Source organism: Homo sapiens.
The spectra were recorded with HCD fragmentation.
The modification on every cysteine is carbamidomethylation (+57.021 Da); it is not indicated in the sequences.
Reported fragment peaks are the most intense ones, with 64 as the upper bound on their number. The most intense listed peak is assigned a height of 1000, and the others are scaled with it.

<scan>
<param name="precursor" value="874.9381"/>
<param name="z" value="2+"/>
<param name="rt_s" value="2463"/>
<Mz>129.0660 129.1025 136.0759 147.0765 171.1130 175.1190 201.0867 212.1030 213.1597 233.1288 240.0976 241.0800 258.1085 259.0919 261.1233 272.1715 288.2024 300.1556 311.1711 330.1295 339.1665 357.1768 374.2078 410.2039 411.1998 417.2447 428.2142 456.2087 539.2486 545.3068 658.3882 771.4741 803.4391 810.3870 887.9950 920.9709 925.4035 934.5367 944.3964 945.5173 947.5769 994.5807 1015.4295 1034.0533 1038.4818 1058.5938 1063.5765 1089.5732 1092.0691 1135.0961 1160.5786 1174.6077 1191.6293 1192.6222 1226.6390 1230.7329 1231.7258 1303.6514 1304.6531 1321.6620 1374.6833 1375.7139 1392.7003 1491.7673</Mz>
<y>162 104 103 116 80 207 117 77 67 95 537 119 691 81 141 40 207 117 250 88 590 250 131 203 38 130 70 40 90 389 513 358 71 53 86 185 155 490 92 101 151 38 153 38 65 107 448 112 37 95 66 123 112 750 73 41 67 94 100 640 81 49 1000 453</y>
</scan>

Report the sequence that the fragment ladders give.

The precursor is at m/z 874.9381, its charge is 2+, and its neutral mass is 1747.862 Da.

The y series is read from the C-terminus and starts from water plus a proton (19.018):
y1 175.1190: +156.1012 = R
y2 288.2024: +113.0834 = L/I
y3 417.2447: +129.0423 = E
y4 545.3068: +128.0621 = Q
y5 658.3882: +113.0814 = L/I
y6 771.4741: +113.0859 = L/I
y7 934.5367: +163.0626 = Y
y8 1063.5765: +129.0398 = E
y9 1192.6222: +129.0457 = E
y10 1321.6620: +129.0398 = E
y11 1392.7003: +71.0383 = A
y12 1491.7673: +99.0670 = V
Interval from the last y ion to the full peptide (MH+): 257.10 = maybe A + W, or C(+57.02) + P, or E + Q; order not shown

Starting from a proton (1.007), the b series reads from the N-terminus:
b2 258.1085: +257.1012 = maybe A + W, or C(+57.02) + P, or E + Q; order not shown
b3 357.1768: +99.0683 = V
b4 428.2142: +71.0374 = A

That gives [257.1012 Da]VAEEEYLLQELR; these steps do not settle the rest. Leu and Ile weigh the same, so both are written L.

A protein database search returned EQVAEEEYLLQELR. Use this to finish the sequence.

The gap of 257.1012 is EQ, calculated 257.101.
The whole peptide comes to 1747.863 Da, against 1747.862 measured.

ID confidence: 0.99
Ion assignments:
* 136.0759 = imm(Y)
* 171.1130 = int. VA
* 175.1190 = y1
* 201.0867 = int. AE
* 240.0976 = b2-18
* 241.0800 = b2-17
* 258.1085 = b2
* 259.0919 = int. EE
* 288.2024 = y2
* 300.1556 = int. VAE
* 330.1295 = int. AEE
* 339.1665 = b3-18
* 357.1768 = b3
* 410.2039 = b4-18
* 417.2447 = y3
* 428.2142 = b4
* 539.2486 = b5-18
* 545.3068 = y4
* 658.3882 = y5
* 771.4741 = y6
* 934.5367 = y7
* 1063.5765 = y8
* 1174.6077 = y9-18
* 1192.6222 = y9
* 1303.6514 = y10-18
* 1304.6531 = y10-18 M+1
* 1321.6620 = y10
* 1374.6833 = y11-18
* 1392.7003 = y11
* 1491.7673 = y12